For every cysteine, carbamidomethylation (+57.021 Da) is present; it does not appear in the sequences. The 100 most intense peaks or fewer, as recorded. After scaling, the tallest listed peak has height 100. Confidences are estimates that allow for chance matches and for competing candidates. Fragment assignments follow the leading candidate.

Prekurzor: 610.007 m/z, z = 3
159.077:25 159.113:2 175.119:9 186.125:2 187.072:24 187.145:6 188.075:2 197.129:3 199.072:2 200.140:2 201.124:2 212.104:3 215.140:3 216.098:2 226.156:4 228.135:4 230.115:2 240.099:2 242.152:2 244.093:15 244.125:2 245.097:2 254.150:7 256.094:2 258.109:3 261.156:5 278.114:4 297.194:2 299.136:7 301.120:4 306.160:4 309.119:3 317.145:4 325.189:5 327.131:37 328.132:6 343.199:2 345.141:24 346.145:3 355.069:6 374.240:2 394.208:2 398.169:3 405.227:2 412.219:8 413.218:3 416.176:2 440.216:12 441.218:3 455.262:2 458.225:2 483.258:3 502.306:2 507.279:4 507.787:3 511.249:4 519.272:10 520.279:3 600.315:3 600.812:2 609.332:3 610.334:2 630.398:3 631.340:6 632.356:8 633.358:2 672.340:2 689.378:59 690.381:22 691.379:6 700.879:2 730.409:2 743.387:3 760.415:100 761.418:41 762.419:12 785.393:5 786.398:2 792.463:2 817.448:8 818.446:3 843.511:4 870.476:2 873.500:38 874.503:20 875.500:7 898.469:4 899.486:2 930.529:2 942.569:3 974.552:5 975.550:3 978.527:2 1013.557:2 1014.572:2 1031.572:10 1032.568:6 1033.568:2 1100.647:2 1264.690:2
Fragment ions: 200.140 -> a2, 228.135 -> b2, 244.125 -> y2-NH3, 261.156 -> y2, 374.240 -> y3, 502.306 -> y4, 631.340 -> y5, 632.356 -> y11++, 700.879 -> y12++, 730.409 -> y6, 785.393 -> b7, 786.398 -> b7 13C, 817.448 -> y7, 818.446 -> y7 13C, 898.469 -> b8, 930.529 -> y8, 1100.647 -> y10
Assignment: INTVHYGILSVEQINK (high)
PTMs: none
Formula: C82H134N22O25
Calculated monoisotopic mass: 1826.9890 Da
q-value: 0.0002

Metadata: The sample: organism: Plasmodium falciparum; strain: NF54; extract: streptavidin pull-down of biotinylated proteins; method: nanoLC-MS/MS Orbitrap Exploris 480 DDA positive mode. Protein digestion was performed with trypsin. Tandem mass spectra were obtained by HCD.